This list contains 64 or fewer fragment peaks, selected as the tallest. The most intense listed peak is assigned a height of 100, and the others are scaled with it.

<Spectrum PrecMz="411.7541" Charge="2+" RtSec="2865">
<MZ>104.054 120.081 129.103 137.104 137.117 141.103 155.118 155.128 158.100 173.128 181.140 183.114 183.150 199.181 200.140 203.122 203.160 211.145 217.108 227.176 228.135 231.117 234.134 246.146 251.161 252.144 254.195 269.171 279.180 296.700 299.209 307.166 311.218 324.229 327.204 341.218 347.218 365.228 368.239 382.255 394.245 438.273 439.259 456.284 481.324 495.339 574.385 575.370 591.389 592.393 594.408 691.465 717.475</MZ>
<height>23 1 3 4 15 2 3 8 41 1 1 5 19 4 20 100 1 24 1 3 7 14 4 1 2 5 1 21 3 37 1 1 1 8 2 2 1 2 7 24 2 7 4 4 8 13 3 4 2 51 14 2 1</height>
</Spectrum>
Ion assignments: 104.054 imm M | 137.117 y1-H2O+ | 155.128 y1+ | 183.150 internal-PL-CO | 199.181 internal-LL-CO | 200.140 internal-LN-CO | 203.122 a2+ | 211.145 internal-PL | 227.176 internal-LL | 228.135 internal-LN | 231.117 b2+ | 251.161 y2-H2O+ | 252.144 y2-NH3+ | 269.171 y2+ | 296.700 y5++ | 324.229 internal-PLL | 341.218 internal-LLN | 365.228 y3-NH3+ | 382.255 y3+ | 438.273 internal-PLLN | 495.339 y4+ | 575.370 y5-NH3+ | 592.393 y5+ | 691.465 y6+
Top hit: MVPLLNK[Label:13C(6)15N(2)], near certain
PTMs: a heavy SILAC label on K7
Molecular formula: C31[13C]6H67N7[15N]2O9S
Calculated monoisotopic mass: 821.4924 Da
Precursor error: +1.5 ppm
Matched intensity: 77%
Backbone bonds with an ion: 6 of 6
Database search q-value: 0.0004
Protein match: Junction plakoglobin (JUP, P14923)
Position in protein: 273-279
Protein's organism: Homo sapiens
Measured neutral mass: 821.494 Da
Residues the ladder does not order: none

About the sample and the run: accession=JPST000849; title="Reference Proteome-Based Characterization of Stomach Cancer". Sample source (organism): Homo sapiens. For digestion, trypsin was used. Setup: Q Exactive, HCD.